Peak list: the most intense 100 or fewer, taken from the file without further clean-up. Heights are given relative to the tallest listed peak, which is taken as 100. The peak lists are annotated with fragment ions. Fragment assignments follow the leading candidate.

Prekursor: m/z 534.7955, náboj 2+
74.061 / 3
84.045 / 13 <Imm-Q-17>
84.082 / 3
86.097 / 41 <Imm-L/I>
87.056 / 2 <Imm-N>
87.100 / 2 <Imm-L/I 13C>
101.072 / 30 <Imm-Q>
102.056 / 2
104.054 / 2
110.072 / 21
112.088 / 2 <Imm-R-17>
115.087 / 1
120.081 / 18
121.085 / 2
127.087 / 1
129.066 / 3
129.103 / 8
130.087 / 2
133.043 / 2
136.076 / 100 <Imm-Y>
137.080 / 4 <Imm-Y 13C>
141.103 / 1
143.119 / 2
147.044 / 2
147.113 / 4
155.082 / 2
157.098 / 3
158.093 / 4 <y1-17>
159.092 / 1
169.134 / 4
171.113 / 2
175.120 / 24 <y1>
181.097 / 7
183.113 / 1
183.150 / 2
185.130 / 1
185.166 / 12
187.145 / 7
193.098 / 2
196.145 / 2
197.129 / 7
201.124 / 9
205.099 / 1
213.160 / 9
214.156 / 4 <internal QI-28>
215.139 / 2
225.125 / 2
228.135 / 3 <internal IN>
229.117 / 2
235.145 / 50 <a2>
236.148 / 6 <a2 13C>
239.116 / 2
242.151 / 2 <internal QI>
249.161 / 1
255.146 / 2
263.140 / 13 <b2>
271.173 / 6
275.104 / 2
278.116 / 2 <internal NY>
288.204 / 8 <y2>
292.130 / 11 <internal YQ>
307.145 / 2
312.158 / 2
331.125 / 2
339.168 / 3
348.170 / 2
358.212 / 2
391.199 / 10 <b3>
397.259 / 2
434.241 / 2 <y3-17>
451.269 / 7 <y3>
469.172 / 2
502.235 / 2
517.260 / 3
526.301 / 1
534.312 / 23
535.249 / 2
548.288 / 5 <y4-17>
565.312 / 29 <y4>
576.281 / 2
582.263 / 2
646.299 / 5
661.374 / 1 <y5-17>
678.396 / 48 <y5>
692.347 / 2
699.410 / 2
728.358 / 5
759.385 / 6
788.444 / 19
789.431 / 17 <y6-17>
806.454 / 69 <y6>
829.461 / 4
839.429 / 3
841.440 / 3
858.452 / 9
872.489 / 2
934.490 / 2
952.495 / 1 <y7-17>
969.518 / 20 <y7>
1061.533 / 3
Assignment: VYQINYLR (0.99)
Chemical formula: C50H77N13O13; Error: +0.1 ppm; Explained intensity: 65%; Backbone bonds with an ion: 7 of 7; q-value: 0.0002; Protein match: NADH-quinone oxidoreductase subunit I (nqo7, A0ABY3Z3C6); Location: 91-98; Species: Streptomyces rimosus; Residues whose order the peaks leave open: none

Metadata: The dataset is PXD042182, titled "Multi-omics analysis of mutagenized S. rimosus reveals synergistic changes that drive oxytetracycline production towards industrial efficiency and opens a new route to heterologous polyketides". The sample under study is from Streptomyces rimosus subsp. rimosus. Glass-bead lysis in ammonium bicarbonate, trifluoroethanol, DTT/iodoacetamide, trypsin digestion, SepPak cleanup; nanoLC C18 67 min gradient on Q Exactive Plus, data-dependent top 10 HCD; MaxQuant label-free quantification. Recorded for this sample: material: cells. Enzyme used for proteolysis: trypsin. Fragment m/z values are singly charged equivalents where a charge could be assigned, and as recorded otherwise.